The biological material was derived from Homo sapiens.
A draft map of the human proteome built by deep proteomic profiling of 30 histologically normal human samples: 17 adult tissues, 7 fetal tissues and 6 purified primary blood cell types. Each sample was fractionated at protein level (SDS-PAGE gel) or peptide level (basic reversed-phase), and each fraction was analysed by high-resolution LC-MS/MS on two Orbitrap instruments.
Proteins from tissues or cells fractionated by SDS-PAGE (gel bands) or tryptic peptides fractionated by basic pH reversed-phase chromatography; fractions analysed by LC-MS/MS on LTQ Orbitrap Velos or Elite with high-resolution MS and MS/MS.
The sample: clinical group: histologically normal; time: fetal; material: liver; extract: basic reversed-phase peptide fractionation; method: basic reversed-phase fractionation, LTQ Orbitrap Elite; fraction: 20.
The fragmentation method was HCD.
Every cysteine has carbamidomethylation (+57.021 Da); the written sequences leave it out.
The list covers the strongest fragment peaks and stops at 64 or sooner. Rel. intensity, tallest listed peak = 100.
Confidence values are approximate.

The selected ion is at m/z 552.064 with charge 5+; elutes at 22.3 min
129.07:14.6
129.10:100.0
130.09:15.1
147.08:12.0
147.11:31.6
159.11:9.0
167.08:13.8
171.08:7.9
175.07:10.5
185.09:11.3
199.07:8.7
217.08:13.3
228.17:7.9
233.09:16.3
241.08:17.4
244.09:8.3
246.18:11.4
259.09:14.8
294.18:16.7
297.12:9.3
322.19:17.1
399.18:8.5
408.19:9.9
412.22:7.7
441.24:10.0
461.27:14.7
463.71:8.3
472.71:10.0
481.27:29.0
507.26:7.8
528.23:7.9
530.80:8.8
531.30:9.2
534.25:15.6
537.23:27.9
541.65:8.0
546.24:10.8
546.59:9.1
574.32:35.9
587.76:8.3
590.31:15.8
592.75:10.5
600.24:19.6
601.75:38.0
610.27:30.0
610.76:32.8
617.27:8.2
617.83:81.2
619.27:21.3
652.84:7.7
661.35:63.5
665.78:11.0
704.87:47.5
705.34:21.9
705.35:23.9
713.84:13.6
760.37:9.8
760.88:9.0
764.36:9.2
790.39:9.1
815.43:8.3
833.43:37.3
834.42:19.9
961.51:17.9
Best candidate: EMKNDKSEEEQSSSSVKKDETNVK
Posterior probability: 99%
Modifications: none
Matched intensity: 67%
Bonds covered: 14 of 23
Protein: Heterogeneous nuclear ribonucleoproteins C1/C2 (HNRNPC, P07910)
Location: 227-250
Organism: Homo sapiens
Peak labels: y1-H2O 129.10, y1-NH3 130.09, internal SS-CO 147.08, y1 147.11, internal SS 175.07, internal SE-H2O 199.07, internal SE 217.08, y2-H2O 228.17, a2 233.09, internal EE-H2O 241.08, y2 246.18, internal EE 259.09, b7-H2O(2+) 408.19, y11(3+) 412.22, y12(3+) 441.24, y4 461.27, b8-H2O(2+) 472.71, y8(2+) 481.27, y9(2+) 530.80, y9(2+) M+1 531.30, b9(2+) 546.24, y10(2+) 574.32, y5 590.31, b5-H2O 600.24, b10-H2O(2+) 601.75, b10(2+) 610.76, y11(2+) 617.83, y12-NH3(2+) 652.84, y12(2+) 661.35, b11-H2O(2+) 665.78, y13(2+) 704.87, y6 705.34, y7-H2O 815.43, y7 833.43